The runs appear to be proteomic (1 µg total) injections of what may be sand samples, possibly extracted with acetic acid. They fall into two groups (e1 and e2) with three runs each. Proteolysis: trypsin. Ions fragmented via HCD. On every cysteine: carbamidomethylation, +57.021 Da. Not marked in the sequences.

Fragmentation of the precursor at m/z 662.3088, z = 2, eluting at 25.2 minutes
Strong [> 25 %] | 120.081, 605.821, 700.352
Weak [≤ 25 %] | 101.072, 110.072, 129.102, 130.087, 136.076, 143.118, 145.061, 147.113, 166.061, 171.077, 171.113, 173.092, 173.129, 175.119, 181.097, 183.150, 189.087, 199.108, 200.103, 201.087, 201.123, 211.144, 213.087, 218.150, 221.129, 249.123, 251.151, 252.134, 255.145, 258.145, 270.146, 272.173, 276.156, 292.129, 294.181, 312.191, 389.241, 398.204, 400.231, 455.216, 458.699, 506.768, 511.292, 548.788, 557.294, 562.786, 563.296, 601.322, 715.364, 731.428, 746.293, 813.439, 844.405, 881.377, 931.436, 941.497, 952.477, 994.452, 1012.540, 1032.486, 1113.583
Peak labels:
ion	m/z
y1	147.113
y2	276.156
y3	389.241
y5	601.322
y6	715.364
y7	844.405
y8	931.436
y9	1032.486
b2	145.061
b3	292.129
y1-18	129.102
y1-17	130.087
y2-18	258.145
internal PDIE	455.216
imm. F	120.081
Call: SGFTSENPDIEK, probability 99%
Chemical formula: C56H86N14O23 | Theoretical neutral mass: 1322.5990 Da | Backbone bonds with an ion: 9 of 11 | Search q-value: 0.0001 | Stretches of unproven order: S1-G2, P8-D9
Looks chimeric with: LPTAQIHYQPR, 2+, precursor 662.36. Ions: y1 175.119, b2 211.144, y2 272.173, b3 312.191, y3 400.231, b5 511.292, y4 563.296, y5 700.352, y6 813.439, y7 941.497, y8 1012.540, y9 1113.583